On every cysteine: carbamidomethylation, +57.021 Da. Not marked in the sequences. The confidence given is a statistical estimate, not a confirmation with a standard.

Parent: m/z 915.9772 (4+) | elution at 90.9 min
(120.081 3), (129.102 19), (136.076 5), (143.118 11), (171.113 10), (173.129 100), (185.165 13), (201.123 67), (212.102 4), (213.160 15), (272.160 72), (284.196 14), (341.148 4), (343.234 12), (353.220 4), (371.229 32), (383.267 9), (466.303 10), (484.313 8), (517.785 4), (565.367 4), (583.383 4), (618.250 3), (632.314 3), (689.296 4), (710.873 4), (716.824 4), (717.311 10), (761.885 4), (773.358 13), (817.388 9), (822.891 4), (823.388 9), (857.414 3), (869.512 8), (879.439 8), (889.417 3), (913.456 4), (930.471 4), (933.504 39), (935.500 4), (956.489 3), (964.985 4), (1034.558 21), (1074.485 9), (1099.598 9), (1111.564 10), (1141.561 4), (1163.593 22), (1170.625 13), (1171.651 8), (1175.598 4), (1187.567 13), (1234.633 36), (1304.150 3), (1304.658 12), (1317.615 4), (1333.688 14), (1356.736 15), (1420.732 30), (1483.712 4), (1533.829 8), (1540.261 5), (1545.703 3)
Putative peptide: TVAVIVLDGWGEAKPNEYNAISVAETPVM(ox)DSLKK
Match confidence: 90%
Calculated mass: 3659.8757 Da | Precursor error: +1.1 ppm | Intensity explained: 79% | Protein match: phosphoglycerate mutase (2,3-diphosphoglycerate-independent) (LOC101248497, A0A3Q7H9K1) | Position in protein: 21-54 | Organism: Solanum lycopersicum | Precursor neutral mass: 3659.880 Da | Residues whose order the peaks leave open: T1-V2, L7-W10, G11-A13, P15-A20, P27-K34
Ion assignments:
ion	m/z
y1-H2O	129.10
Y immonium	136.08
internal VA-CO	143.12
internal VA	171.11
a2	173.13
internal VI-CO	185.17
b2	201.12
internal PN	212.10
internal VI	213.16
b3	272.16
internal AVI	284.20
internal PNE	341.15
a4	343.23
b4-H2O	353.22
b4	371.23
internal VAVI	383.27
b5-H2O	466.30
b5	484.31
y9²⁺	517.79
b6-H2O	565.37
b6	583.38
internal PNEYN	618.25
y13²⁺	710.87
y8-CH4SO	869.51
y8	933.50
y9	1034.56
y10-CH4SO	1099.60
y20²⁺	1111.56
y10	1163.59
y21²⁺	1175.60
y11	1234.63
y24²⁺	1304.15
y12	1333.69
y13-CH4SO	1356.74
y13	1420.73
y14	1533.83

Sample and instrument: This sample is of Solanum lycopersicum origin. Recorded for this sample: strain: Micro-Tom; material: stamens from 10 mm floral buds. For digestion, trypsin was used. Measurements were performed with Q Exactive as the instrument.